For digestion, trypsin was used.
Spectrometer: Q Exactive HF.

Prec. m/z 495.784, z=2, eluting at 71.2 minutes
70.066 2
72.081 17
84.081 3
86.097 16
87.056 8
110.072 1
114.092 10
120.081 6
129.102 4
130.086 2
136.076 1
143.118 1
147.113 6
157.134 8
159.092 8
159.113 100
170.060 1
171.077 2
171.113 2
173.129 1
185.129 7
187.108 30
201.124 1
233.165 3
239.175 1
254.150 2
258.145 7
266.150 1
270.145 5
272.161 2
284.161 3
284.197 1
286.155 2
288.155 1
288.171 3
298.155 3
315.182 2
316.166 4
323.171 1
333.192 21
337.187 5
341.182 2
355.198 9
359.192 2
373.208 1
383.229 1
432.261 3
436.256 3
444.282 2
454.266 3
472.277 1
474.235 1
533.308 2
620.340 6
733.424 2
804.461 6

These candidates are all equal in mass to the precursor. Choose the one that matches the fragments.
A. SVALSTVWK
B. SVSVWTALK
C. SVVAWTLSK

A, sequence SVALSTVWK. Counting the matched b and y ions gives 9 for A, 4 for B and 3 for C.

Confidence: 99%
Assigned peaks: 72.081 is Imm-V | 84.081 is Imm-K-NH3 | 86.097 is Imm-L/I | 129.102 is y1-H2O | 130.086 is y1-NH3 | 143.118 is int VA-CO | 147.113 is y1 | 157.134 is int AL-CO | 159.092 is Imm-W | 159.113 is a2 | 171.113 is int VA | 173.129 is int LS-CO | 185.129 is int AL | 187.108 is b2 | 201.124 is int LS | 254.150 is int ALS-H2O | 258.145 is b3 | 270.145 is int STV-H2O | 272.161 is int ALS | 284.197 is int VAL | 286.155 is int VW | 288.155 is int STV | 315.182 is y2-H2O | 316.166 is y2-NH3 | 333.192 is y2 | 373.208 is int ALST | 432.261 is y3 | 474.235 is int STVW | 533.308 is y4 | 620.340 is y5 | 733.424 is y6 | 804.461 is y7